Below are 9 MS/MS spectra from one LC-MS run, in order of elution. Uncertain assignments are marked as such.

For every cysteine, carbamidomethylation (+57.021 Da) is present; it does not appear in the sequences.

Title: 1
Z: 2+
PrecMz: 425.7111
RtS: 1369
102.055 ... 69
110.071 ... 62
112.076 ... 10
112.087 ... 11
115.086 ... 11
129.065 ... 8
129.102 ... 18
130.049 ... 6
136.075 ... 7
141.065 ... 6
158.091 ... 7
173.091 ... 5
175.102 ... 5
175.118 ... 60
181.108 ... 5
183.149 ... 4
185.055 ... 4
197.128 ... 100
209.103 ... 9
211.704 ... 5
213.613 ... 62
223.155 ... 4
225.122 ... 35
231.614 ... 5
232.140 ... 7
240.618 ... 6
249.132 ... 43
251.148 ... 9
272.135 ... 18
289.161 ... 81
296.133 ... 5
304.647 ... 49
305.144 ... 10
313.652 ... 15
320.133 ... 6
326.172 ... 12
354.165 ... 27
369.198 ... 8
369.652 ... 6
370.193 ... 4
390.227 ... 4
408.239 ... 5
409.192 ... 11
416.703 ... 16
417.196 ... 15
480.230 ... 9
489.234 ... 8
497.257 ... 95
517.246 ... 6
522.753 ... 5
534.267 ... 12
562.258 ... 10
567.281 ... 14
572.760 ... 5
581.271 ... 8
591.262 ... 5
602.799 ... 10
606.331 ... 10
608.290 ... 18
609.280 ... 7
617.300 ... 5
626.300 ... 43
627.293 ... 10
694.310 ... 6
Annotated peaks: y1 = 175.12 | y2 = 289.16 | y4 = 497.26 | y4^2 = 249.13 | y5 = 626.30 | y5^2 = 313.65 | y6^2 = 370.19 | b2 = 225.12 | b3 = 354.17 | b5 = 562.26 | y1-17 = 158.09 | y2-17 = 272.14 | y3-17 = 409.19 | y4-17 = 480.23 | y4-17^2 = 240.62 | y5-18 = 608.29 | y5-18^2 = 304.65 | a2 = 197.13 | a3 = 326.17 | a5 = 534.27 | p-18^2 = 416.70 | p-17^2 = 417.20 | int. AH-28 = 181.11 | int. AH = 209.10 | E immonium = 102.06 | H immonium = 110.07 | R-17 immonium = 112.09 | y5-18^2+i = 305.14 | y5+i = 627.29
ID: (pyro)-QLEAHNR (0.75)

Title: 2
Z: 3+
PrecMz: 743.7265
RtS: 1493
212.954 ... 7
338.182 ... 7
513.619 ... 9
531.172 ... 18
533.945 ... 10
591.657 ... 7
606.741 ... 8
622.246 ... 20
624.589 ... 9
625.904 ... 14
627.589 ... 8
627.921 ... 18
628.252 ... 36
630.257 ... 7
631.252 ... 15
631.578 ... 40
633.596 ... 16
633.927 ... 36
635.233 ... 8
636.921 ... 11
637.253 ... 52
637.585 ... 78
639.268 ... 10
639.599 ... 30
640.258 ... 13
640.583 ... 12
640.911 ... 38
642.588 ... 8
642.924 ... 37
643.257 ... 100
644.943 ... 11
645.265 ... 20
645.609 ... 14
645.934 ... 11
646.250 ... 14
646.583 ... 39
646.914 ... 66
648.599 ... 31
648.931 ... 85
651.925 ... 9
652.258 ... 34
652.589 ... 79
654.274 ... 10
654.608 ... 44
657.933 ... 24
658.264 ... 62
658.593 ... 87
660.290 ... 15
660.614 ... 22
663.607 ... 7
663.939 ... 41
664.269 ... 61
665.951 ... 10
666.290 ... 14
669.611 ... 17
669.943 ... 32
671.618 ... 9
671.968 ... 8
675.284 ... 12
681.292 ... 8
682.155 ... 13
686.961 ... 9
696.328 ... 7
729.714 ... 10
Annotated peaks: nothing assigned
ID: none found

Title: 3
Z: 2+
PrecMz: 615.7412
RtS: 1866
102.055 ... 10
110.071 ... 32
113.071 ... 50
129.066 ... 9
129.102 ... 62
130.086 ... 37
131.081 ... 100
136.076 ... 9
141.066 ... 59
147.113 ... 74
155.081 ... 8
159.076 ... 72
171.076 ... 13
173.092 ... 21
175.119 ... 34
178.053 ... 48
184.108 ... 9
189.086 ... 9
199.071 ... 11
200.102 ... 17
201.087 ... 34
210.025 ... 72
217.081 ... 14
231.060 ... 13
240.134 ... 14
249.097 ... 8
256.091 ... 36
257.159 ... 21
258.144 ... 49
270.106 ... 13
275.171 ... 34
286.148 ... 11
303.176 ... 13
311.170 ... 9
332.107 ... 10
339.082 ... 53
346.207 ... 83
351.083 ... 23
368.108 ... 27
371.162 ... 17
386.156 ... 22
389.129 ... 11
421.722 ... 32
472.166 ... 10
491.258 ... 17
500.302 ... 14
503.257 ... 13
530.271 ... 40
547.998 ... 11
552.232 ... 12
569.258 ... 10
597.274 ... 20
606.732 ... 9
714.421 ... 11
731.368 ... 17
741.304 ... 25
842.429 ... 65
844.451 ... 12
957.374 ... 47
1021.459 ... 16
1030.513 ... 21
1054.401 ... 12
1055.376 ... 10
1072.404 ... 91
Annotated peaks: nothing assigned
ID: none found

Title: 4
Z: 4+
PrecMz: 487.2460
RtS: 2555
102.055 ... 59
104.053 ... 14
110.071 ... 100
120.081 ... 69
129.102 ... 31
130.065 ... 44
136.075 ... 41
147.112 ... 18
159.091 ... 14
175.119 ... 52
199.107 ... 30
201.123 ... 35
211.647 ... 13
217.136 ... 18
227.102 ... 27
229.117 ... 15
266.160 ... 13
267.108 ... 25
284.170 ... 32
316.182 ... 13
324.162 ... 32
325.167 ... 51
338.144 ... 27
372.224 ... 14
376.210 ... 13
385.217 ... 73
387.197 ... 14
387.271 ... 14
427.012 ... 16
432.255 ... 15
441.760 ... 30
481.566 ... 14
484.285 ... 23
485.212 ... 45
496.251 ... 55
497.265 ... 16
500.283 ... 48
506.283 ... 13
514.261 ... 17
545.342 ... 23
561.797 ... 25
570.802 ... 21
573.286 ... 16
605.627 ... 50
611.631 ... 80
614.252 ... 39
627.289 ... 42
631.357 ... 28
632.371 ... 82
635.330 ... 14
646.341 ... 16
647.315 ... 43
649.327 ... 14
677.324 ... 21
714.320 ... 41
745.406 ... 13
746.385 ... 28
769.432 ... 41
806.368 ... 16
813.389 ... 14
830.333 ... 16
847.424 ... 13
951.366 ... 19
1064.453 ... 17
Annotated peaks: y1 = 175.12 | y3 = 432.26 | y4 = 545.34 | y5 = 632.37 | y6 = 769.43 | y7^2 = 441.76 | y8^2 = 506.28 | y9^2 = 570.80 | y10^2 = 635.33 | y13^3 = 573.29 | y14^3 = 611.63 | b2 = 229.12 | b3 = 385.22 | b4 = 514.26 | b5 = 677.32 | b6 = 806.37 | b8 = 1064.45 | y6-18^2 = 376.21 | y9-18^2 = 561.80 | b4-18 = 496.25 | b13-17^2 = 813.39 | a2 = 201.12 | p^3 = 649.33 | E immonium = 102.06 | H immonium = 110.07 | Y immonium = 136.08
ID: LDREYEEEIHSLKER (0.99)

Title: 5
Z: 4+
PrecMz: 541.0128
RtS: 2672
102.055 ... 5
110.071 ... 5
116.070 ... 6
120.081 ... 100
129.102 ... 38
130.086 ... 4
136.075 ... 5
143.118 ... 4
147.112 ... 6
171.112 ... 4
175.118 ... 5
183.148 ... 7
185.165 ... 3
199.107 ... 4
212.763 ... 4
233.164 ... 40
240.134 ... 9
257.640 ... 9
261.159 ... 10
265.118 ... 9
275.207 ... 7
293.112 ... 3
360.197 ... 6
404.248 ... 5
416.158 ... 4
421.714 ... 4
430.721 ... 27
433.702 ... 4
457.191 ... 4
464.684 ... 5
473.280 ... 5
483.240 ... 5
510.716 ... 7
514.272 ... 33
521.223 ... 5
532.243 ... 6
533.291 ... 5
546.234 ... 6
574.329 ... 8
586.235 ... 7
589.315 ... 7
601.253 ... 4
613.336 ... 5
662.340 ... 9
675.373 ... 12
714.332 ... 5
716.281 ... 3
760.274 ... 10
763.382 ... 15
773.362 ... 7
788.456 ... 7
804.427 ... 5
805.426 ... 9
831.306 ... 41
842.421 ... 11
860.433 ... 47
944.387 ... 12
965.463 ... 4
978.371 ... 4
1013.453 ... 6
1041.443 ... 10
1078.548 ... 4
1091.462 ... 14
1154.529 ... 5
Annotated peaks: y1 = 147.11 | y2 = 275.21 | y3 = 404.25 | y4 = 533.29 | y5 = 662.34 | y6 = 763.38 | y7 = 860.43 | y7^2 = 430.72 | b2 = 261.16 | b8^2 = 510.72 | b9 = 1091.46 | b9^2 = 546.23 | y1-18 = 129.10 | y1-17 = 130.09 | y7-18 = 842.42 | y7-18^2 = 421.71 | a2 = 233.16 | int. PT-28 = 171.11 | int. PT = 199.11 | int. PTEE = 457.19 | int. PTEEE = 586.24 | int. PTEEEK = 714.33 | E immonium = 102.06 | F immonium = 120.08
ID: FLDDEREDAPLPTEEEKK (0.99)
Probable second peptide in the scan: LKEHDQDVLVLEKVPAGNR (4+), giving y1 = 175.12 | y5 = 514.27 | y6 = 613.34 | b8 = 965.46 | b9 = 1078.55

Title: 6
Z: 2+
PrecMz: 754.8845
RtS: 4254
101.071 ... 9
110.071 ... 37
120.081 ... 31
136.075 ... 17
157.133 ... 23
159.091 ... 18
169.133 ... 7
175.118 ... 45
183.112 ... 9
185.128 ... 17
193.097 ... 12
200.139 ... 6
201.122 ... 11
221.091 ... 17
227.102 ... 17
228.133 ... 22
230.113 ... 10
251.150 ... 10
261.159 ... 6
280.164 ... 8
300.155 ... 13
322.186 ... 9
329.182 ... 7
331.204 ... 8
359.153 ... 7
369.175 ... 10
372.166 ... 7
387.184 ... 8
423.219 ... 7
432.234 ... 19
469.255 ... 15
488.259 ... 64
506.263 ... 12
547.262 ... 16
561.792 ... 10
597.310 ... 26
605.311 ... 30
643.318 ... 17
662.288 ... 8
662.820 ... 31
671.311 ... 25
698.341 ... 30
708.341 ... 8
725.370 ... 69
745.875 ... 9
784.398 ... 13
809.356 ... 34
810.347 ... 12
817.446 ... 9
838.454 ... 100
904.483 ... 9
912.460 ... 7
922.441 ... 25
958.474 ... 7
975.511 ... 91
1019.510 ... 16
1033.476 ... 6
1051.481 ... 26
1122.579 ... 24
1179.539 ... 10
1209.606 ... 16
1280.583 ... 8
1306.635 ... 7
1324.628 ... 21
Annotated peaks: nothing assigned
ID: unknown

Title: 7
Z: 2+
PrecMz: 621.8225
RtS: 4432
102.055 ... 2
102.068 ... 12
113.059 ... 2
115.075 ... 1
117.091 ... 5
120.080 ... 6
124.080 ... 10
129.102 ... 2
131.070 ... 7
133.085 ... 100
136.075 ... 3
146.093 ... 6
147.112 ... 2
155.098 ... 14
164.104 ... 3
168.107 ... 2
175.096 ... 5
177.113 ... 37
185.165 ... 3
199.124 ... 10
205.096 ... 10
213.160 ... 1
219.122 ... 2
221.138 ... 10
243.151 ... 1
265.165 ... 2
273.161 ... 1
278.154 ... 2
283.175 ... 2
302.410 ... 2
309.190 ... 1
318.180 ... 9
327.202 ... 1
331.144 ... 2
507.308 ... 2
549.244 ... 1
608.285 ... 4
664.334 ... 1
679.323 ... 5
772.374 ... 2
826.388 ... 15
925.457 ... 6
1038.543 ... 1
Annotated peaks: y1 = 147.11 | y2 = 278.15 | y5 = 608.29 | y6 = 679.32 | y7 = 826.39 | y8 = 925.46 | y9 = 1038.54 | b2 = 205.10 | b3 = 318.18 | y1-18 = 129.10 | F immonium = 120.08
ID: GFLVFAGCLMK (0.98)

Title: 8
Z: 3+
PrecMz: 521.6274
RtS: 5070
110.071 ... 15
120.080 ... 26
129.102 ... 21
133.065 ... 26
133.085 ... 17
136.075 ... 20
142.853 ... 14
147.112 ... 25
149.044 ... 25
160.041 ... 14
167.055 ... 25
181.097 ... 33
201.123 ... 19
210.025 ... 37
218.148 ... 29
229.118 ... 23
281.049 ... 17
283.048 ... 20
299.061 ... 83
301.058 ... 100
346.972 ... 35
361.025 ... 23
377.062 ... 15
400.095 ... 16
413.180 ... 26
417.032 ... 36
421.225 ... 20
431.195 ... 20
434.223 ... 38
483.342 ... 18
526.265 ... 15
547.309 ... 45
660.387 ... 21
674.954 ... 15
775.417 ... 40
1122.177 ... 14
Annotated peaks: nothing assigned
ID: not identified

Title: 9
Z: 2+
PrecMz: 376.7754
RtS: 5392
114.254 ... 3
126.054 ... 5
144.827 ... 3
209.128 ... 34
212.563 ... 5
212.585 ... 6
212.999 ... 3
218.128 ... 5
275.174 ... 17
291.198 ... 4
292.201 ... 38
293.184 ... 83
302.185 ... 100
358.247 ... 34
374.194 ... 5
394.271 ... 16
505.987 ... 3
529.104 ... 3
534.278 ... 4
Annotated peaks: nothing assigned
ID: no confident match

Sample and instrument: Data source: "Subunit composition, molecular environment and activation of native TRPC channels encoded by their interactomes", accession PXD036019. Organisms in this study: Mus musculus and Rattus norvegicus. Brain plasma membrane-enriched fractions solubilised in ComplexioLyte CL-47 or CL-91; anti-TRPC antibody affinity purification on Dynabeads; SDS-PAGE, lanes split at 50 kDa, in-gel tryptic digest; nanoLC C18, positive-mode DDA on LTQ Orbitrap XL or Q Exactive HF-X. Protease for the digest: trypsin.